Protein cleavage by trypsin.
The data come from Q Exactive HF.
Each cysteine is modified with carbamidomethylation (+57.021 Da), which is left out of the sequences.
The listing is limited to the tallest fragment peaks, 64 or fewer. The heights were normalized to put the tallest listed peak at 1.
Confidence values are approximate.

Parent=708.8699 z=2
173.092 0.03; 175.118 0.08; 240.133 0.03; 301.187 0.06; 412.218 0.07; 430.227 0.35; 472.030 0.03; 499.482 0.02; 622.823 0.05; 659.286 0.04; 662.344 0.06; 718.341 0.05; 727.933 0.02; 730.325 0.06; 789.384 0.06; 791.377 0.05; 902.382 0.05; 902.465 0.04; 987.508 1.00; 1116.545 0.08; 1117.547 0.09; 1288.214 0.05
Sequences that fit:
1. ATKEPVEESVTAR (confidence 99%)
Calculated mass: 1415.7256 Da | Precursor error: -0.3 ppm | Share of listed intensity explained: 81% | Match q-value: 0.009 | Residues whose order the peaks leave open: A1-T2, P5-V6, E8-A12
Fragment assignments: b2 at 173.092, y1 at 175.118, b3 at 301.187, b4-H2O at 412.218, b4 at 430.227, y11²⁺ at 622.823, y6 at 662.344, y7 at 791.377, y9 at 987.508, y10 at 1116.545, y10 13C at 1117.547